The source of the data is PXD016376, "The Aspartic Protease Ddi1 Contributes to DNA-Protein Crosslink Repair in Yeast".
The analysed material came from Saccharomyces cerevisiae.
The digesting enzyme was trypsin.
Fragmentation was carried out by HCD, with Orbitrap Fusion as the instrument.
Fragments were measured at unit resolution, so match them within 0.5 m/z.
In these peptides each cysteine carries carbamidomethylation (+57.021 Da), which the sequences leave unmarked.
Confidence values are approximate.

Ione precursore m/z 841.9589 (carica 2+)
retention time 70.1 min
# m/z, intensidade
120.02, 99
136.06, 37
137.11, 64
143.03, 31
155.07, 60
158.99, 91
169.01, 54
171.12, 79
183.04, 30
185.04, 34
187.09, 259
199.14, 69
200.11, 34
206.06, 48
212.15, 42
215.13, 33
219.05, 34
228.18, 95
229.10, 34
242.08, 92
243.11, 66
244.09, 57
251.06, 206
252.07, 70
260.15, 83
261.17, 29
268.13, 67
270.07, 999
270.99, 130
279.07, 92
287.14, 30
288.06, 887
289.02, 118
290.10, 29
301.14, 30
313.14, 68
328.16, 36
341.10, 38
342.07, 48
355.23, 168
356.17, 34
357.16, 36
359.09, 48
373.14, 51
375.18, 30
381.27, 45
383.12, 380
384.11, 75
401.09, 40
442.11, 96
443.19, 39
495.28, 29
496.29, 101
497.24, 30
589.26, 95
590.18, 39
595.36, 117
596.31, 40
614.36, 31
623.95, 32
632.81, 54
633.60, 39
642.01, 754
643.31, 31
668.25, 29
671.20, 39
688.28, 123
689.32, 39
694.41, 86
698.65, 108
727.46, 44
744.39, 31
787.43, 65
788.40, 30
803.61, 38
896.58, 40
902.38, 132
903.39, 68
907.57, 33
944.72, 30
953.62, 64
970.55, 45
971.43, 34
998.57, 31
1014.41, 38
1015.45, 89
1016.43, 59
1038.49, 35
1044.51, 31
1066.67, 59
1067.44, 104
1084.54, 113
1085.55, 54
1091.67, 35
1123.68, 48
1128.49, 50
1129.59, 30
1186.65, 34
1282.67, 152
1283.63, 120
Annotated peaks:
y1+	155.07
y2+	268.13
y3+	381.27
y4+	496.29
y5+	595.36
y6+	694.41
y8+	970.55
y9+	1084.54
y11+	1282.67
y11++	642.01
y12++	698.65
b2+	187.09
b3+	288.06
b4+	401.09
y1-H2O+	137.11
y2-NH3+	251.06
b2-H2O+	169.01
b3-H2O+	270.07
b4-H2O+	383.12
a2+	158.99
a3+	260.15
a4+	373.14
F immonium	120.02
b4-H2O+ isotope	384.11
y4+ isotope	497.24
y5+ isotope	596.31
y9+ isotope	1085.55
y11+ isotope	1283.63
Peptide call: DATIPTNEFVVDIIK(+8.01)
Chance of being right: 0.99
Elemental formula: C70[13C]6H123N15[15N]2O25; Calculated mass: 1681.9018 Da; Mass error: +0.9 ppm; Backbone bonds with an ion: 11 of 14; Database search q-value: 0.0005; Protein match: Vacuolar protein sorting-associated protein 1 (VPS1, P21576); Organism: Saccharomyces cerevisiae; Precursor neutral mass: 1681.903 Da